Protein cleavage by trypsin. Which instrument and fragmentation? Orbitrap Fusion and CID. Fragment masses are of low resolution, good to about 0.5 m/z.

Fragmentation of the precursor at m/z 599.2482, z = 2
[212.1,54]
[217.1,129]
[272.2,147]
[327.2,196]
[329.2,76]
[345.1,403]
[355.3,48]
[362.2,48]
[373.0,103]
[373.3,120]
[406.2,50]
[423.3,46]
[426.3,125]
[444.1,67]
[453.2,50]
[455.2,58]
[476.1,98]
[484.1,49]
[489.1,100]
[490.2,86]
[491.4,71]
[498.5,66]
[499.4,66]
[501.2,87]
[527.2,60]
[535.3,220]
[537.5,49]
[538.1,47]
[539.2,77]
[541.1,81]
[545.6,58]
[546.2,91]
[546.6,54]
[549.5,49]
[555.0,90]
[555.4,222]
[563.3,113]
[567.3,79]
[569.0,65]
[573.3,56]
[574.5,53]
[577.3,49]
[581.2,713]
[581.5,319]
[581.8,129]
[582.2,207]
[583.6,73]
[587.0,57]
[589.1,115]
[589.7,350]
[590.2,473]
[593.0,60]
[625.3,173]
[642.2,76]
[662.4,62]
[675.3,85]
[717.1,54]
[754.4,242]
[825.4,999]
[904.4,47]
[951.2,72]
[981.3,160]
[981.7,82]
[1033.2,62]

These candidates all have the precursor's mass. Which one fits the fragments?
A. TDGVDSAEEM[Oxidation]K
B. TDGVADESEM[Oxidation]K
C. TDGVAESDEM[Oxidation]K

C, TDGVAESDEM[Oxidation]K.

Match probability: 99%
Fragment ions: [(825.4, "y7"), (590.2, "parent-H2O++"), (345.1, "a4"), (754.4, "y6"), (555.4, "b6-H2O"), (625.3, "y5"), (981.3, "y9"), (217.1, "b2"), (426.3, "b5-H2O"), (373.3, "b4"), (642.2, "b7-H2O"), (444.1, "b5"), (573.3, "b6"), (406.2, "y3-NH3"), (355.3, "b4-H2O"), (538.1, "y4"), (904.4, "b9"), (423.3, "y3")]